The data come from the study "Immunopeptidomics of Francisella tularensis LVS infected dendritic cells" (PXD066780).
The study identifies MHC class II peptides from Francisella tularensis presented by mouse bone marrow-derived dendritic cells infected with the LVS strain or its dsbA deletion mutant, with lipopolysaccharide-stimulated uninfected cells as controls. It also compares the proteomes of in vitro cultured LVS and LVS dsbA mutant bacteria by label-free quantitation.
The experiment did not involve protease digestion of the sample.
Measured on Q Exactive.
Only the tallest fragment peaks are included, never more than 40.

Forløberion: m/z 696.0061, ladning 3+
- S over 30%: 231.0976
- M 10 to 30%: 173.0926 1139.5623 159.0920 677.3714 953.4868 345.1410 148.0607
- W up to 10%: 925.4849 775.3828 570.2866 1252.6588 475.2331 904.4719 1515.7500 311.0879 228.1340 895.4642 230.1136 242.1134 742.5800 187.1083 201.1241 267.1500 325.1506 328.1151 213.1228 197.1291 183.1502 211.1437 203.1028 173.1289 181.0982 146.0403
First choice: GTTVYRQFWIFDVQNPD
P(correct): 0.90
Alternatives: none close
PTMs: none; Elemental formula: C97H136N24O28; Calculated monoisotopic mass: 2084.9956 Da; Mass error: +0.4 ppm; Share of listed intensity explained: 58%; Bond coverage: 5 of 16; Measured neutral mass: 2084.996 Da; Residues the ladder does not order: G1-F8, F11-Q14, P16-D17
Interpreted peaks: 231.0976 -> y2, 345.1410 -> y3, 953.4868 -> b8, 1139.5623 -> b9, 570.2866 -> b9^2+, 1252.6588 -> b10, 328.1151 -> y3-NH3, 242.1134 -> b3-H2O, 925.4849 -> a8, 173.1289 -> internal TV-CO, 201.1241 -> internal TV, 203.1028 -> internal TT, 228.1340 -> internal VQ, 159.0920 -> imm. W